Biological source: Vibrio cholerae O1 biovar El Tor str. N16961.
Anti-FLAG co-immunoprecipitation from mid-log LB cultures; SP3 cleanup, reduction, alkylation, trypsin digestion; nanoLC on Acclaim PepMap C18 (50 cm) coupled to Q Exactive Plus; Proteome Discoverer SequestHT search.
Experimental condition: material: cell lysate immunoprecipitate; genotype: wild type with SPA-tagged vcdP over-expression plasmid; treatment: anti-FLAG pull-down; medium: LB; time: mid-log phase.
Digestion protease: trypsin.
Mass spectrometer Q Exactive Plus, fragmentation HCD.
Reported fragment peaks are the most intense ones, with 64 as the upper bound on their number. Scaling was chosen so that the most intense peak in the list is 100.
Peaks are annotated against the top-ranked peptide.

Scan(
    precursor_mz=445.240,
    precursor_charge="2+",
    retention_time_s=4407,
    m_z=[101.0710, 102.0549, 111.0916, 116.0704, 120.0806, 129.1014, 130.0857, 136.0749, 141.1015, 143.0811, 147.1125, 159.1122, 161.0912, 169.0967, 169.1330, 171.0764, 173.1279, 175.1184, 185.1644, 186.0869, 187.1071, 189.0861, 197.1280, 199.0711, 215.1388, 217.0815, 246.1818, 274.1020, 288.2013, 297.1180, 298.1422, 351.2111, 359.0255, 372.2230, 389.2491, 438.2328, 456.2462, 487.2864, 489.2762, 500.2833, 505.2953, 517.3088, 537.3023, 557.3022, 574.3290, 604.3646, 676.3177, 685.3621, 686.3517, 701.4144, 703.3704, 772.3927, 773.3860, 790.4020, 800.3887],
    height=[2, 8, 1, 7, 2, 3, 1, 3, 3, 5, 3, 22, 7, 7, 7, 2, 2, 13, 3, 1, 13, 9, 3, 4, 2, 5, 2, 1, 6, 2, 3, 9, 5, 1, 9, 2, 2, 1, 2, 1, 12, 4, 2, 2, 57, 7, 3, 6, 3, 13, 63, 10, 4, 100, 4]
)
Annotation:
m/z 175.12: y1
m/z 288.20: y2
m/z 389.25: y3
m/z 517.31: y4
m/z 574.33: y5
m/z 703.37: y6
m/z 790.40: y7
m/z 187.11: b2
m/z 372.22: y3-17
m/z 500.28: y4-17
m/z 557.30: y5-17
m/z 685.36: y6-18
m/z 772.39: y7-18
m/z 169.10: b2-18
m/z 298.14: b3-18
m/z 159.11: a2
m/z 186.09: GQ internal
m/z 189.09: SE-28 internal
m/z 197.13: TL-18 internal
m/z 199.07: SE-18 internal
m/z 215.14: TL internal
m/z 217.08: SE internal
m/z 274.10: SEG internal
m/z 101.07: imm Q
m/z 102.05: imm E
Best match: VSEGQTLR, probability 0.99
Mods: none | Chemical formula: C36H64N12O14 | Monoisotopic mass: 888.4665 Da | Share of listed intensity explained: 74% | Cleavages seen: 7 of 7 | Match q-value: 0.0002 | Protein match: Large ribosomal subunit protein bL21 (rplU, Q9KUT0) | Protein positions: 14-21 | Species: Vibrio cholerae | Neutral mass: 888.465 Da | Order not shown by the fragments: none